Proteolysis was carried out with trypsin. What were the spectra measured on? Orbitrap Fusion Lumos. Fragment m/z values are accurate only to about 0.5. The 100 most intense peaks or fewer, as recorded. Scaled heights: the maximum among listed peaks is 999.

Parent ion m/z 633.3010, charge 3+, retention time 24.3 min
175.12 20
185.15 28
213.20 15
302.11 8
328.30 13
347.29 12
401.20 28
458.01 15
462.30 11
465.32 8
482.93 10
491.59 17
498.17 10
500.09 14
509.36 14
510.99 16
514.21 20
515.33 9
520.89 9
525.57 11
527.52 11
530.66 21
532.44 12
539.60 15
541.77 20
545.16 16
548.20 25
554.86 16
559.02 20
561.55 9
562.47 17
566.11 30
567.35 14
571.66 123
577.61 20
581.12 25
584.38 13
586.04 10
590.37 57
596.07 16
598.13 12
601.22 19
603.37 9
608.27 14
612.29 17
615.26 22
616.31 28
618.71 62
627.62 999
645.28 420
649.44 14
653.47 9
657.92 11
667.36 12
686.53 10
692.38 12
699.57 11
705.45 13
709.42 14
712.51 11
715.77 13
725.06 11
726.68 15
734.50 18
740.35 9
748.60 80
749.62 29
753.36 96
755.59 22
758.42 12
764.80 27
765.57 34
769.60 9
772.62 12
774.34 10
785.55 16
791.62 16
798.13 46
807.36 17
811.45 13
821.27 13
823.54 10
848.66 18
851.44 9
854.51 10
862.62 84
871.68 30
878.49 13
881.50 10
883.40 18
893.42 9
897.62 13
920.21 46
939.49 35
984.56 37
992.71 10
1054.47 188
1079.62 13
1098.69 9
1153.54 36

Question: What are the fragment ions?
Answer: y1 (175.12), y8 (984.56), y14(2+) (871.68), b3 (401.20), b5 (645.28), b10(2+) (616.31), b12(2+) (748.60), y4-18 (548.20), b14(2+) or y14-18(2+) (862.62)

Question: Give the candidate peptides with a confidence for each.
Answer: REDEDLRTESTYVER [secure, 99%]

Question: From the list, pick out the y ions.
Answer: y1, y8 and y14.

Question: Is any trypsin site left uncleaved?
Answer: The peptide has 2, after R1 and R7.